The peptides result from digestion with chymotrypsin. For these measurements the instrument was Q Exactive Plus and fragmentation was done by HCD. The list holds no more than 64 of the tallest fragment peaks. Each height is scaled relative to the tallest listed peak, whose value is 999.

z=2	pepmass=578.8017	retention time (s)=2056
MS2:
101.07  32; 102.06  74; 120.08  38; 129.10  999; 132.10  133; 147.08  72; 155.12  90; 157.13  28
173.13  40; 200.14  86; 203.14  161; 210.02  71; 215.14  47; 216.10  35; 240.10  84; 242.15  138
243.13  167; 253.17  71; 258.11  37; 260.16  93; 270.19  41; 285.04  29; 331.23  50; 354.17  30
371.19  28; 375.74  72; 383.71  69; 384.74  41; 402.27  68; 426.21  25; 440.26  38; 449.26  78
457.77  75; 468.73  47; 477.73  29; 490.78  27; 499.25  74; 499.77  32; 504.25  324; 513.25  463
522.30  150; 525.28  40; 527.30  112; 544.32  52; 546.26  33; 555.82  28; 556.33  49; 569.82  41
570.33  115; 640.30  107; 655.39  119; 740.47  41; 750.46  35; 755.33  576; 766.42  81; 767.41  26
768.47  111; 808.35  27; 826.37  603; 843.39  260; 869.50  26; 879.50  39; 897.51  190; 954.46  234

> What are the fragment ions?
y1 +L = 132.10 | y2 +A = 203.14 | y3 +K = 331.23 | y4 +A = 402.27 | b4 = 426.21 | b5 +V = 525.28 | b6 +D = 640.30 | b7 +D = 755.33 | b8 +A = 826.37 | b9 +K = 954.46 | b9(2+) = 477.73 | b10(2+) +A = 513.25 | b8-H2O = 808.35 | b9-H2O(2+) = 468.73 | b10-H2O(2+) = 504.25 | immonium Q = 101.07

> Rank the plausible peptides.
- (pyro)-QGTRVDDAKAL | almost certain, 99%
Likely interfering peptide: IRQEKLEQL (2+, m/z 578.84): y2 = 260.16 | b2 = 270.19 | b4 = 527.30 | b5 = 655.39 | b6 = 768.47 | b7 = 897.51